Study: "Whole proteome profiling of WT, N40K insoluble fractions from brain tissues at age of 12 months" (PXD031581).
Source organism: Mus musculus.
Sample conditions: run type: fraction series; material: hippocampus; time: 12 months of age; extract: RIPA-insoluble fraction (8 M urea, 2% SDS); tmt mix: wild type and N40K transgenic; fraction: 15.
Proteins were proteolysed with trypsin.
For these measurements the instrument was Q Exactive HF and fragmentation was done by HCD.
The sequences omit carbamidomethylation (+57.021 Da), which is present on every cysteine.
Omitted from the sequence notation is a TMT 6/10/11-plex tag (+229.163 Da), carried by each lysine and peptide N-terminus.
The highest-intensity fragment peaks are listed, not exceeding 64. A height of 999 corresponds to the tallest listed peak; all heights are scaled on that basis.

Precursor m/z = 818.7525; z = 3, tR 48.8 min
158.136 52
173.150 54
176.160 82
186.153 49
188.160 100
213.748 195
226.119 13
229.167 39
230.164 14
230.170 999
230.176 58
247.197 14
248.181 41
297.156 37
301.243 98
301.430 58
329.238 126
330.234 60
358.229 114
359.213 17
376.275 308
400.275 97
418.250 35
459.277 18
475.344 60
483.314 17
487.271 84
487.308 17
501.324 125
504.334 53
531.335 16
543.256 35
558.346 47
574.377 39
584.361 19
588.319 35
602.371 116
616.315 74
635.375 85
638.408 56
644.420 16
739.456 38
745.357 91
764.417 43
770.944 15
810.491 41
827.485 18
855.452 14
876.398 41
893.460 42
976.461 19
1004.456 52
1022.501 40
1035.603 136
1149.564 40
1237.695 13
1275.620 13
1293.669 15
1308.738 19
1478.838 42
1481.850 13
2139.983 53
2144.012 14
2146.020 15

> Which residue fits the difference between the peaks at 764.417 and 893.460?
Between the peaks lies a gap of 129.043, matching glutamate (E), for which the residue mass is 129.043.

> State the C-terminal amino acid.
Lysine [K].

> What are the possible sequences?
QEEEMQAKEEEMQK
Certainty: firm, 99%

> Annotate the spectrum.
230.170 [whole tag], 376.275 [y_1], 358.229 [b_1], 745.357 [b_4], 635.375 [y_3], 487.271 [b_2], 616.315 [b_3], 330.234 [a_1], 504.334 [y_2], 1004.456 [b_6], 558.346 [AKE internal], 764.417 [y_4], 893.460 [y_5], 876.398 [b_5], 1022.501 [y_6], 588.319 [a_3], 976.461 [a_6], 459.277 [a_2], 487.308 [y_2-NH3], 855.452 [y_10++]
Another precursor seems to contribute: VATTPGAATYVK (2+, m/z 818.99): 400.275 [b_2], 475.344 [y_2], 501.324 [b_3], 602.371 [b_4], 638.408 [y_3], 739.456 [y_4], 810.491 [y_5], 827.485 [b_7], 1035.603 [y_8], 1237.695 [y_10], 1308.738 [y_11]